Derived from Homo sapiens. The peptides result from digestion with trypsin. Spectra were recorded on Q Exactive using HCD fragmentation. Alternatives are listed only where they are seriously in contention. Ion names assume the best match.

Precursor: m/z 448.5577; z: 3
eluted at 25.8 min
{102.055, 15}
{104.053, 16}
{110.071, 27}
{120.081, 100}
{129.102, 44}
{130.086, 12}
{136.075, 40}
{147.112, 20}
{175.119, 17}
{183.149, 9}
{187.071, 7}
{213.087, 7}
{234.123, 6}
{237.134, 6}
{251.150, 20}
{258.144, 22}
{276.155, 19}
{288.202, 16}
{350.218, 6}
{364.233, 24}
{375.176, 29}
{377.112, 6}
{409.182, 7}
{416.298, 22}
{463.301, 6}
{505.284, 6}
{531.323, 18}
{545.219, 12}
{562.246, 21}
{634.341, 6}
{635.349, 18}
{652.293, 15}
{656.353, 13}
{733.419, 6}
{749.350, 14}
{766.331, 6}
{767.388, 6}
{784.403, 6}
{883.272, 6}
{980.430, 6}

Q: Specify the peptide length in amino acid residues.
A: It has 12 residues.

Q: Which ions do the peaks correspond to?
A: {"E immonium": 102.055, "H immonium": 110.071, "F immonium": 120.081, "y(1)-H2O": 129.102, "y(1)-NH3": 130.086, "y(1)": 147.112, "int HV": 237.134, "int LH": 251.150, "y(2)-H2O": 258.144, "y(2)": 276.155, "int LHV": 350.218, "b(3)": 364.233, "int HVN(+0.98)G": 409.182, "b(4)": 463.301, "y(5)-NH3": 545.219, "y(5)": 562.246, "b(6)": 635.349, "y(7)": 766.331, "y(9)": 980.430}

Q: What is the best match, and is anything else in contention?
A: ILHVN(+0.98)GFNGDEK
ID confidence: 95%

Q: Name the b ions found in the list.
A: b3, b4 and b6.

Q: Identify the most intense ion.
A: m/z 120.081: F immonium, the immonium ion of phenylalanine.